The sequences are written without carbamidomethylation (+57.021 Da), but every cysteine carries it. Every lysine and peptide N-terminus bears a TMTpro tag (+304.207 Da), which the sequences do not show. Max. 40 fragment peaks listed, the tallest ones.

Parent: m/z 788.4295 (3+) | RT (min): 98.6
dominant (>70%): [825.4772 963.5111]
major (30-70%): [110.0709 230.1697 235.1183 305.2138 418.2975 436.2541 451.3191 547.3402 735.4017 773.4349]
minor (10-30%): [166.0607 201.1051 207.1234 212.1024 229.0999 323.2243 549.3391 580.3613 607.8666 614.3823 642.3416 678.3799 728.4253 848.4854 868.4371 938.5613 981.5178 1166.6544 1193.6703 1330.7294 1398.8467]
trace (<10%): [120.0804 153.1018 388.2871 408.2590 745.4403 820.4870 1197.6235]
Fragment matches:
  110.0709 Imm-H
  201.1051 internal PM-CO
  207.1234 internal PH-CO
  212.1024 internal PN
  229.0999 internal PM
  235.1183 internal PH
  305.2138 cleaved tag
  408.2590 a_1
  436.2541 b_1
  451.3191 y_1
  549.3391 b_2
  614.3823 y_2
  678.3799 b_3
  728.4253 y_3
  735.4017 b_4
  820.4870 a_5
  825.4772 y_4
  848.4854 b_5
  938.5613 y_5
  963.5111 b_6
  1166.6544 y_7
  1197.6235 b_8
Best candidate: MLEGLDPHPMLPNYK (prob. 99%)
Mods: only the fixed ones | Formula: C95[13C]14H173N21[15N]4O28S2 | Theoretical neutral mass: 2362.2674 Da | Precursor mass error: -0.3 ppm | Share of listed intensity explained: 66% | Cleavages seen: 12 of 14 | Source protein: DNA topoisomerase 2-beta (Top2b, Q64511) | Protein's organism: Mus musculus | Precursor neutral mass: 2362.267 Da

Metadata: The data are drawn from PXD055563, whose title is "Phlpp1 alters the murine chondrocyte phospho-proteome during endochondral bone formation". The sample was prepared from Mus musculus. Conditions of this sample: material: chondrocytes; extract: total protein (unenriched); fraction: 11. Enzyme: trypsin. Measurements were performed with Orbitrap Fusion Lumos as the instrument.